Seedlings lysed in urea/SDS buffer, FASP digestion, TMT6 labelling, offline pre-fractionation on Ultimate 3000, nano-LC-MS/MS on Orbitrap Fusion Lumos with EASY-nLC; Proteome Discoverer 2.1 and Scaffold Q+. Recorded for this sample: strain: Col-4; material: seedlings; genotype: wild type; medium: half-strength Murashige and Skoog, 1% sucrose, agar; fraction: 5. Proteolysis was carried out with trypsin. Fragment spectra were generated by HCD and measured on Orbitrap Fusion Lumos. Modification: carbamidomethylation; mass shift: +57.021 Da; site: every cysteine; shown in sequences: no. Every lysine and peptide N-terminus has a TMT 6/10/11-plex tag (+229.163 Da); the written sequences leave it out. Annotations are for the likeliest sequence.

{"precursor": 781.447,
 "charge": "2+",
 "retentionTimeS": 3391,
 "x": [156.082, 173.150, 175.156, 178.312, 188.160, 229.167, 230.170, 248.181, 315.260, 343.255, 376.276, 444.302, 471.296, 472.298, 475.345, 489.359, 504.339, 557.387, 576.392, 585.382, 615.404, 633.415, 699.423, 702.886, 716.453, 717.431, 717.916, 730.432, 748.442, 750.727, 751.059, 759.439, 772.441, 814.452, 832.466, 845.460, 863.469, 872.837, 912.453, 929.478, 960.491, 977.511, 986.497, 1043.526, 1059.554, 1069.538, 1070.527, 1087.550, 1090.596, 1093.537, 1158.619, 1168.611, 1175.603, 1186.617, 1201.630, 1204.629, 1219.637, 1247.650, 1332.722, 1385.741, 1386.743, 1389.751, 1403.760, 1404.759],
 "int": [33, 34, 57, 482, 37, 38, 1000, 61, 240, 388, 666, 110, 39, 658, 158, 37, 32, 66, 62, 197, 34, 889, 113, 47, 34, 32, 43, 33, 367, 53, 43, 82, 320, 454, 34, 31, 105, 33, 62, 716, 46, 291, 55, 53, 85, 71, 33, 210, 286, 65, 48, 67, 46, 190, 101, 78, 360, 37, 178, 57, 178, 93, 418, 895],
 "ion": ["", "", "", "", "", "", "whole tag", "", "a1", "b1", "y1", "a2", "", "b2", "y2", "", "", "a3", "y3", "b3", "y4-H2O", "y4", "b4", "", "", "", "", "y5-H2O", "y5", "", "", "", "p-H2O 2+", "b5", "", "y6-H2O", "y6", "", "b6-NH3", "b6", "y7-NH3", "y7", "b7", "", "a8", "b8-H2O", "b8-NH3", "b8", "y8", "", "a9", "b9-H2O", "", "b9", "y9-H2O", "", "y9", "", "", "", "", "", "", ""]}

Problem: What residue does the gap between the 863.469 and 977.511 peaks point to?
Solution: They sit 114.042 apart, and that matches asparagine (N) (residue mass 114.043).

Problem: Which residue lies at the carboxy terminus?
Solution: K = lysine.

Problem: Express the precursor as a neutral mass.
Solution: The m/z less the proton mass (1.00728), all multiplied by 2, is 1560.879 Da.

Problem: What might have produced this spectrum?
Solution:
1) IELNDDGTVK [99%]